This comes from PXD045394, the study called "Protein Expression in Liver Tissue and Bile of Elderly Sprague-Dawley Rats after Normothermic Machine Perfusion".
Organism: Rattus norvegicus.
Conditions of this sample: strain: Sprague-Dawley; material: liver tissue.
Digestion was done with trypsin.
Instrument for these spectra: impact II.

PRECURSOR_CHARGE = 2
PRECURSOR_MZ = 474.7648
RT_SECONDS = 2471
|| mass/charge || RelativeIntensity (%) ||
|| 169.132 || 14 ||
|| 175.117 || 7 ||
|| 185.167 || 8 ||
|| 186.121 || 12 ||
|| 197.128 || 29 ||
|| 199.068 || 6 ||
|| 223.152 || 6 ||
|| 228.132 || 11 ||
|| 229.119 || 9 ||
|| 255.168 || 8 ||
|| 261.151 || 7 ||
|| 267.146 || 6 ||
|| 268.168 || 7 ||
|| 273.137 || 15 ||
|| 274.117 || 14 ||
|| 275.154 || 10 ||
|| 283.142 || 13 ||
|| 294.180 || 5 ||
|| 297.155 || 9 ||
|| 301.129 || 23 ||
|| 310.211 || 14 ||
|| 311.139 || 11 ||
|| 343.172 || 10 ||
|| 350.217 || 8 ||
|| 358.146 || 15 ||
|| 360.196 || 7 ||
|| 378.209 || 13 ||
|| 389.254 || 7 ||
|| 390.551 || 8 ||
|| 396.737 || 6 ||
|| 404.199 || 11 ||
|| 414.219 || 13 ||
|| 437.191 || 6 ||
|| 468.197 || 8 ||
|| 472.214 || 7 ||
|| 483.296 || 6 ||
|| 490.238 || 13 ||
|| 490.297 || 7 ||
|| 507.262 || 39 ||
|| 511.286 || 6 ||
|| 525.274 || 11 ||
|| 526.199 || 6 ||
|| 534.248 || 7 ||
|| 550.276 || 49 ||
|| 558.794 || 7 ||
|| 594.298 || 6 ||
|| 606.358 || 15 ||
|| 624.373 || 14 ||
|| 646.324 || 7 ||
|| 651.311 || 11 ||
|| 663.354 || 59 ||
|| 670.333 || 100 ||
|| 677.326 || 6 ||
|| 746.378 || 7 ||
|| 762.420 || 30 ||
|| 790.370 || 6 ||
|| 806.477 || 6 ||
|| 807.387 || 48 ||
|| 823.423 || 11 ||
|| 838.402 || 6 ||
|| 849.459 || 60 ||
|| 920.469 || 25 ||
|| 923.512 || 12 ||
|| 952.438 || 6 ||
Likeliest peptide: VSVLNGGFR
Confidence: 0.99
Mods: none | Monoisotopic mass: 947.5189 Da | Share of listed intensity explained: 23% | Cleavages seen: 5 of 8 | From protein: Thiosulfate sulfurtransferase (Tst, P24329) | Residues: 124-132 | Organism: Rattus norvegicus | Neutral mass: 947.515 Da | Peptide ends: one end was not made by the enzyme
Identified fragments: 175.117 (y1 +R) | 550.276 (y5) | 663.354 (y6 +L) | 762.420 (y7 +V) | 849.459 (y8 +S) | 646.324 (y6-17) | 268.168 (b3-18)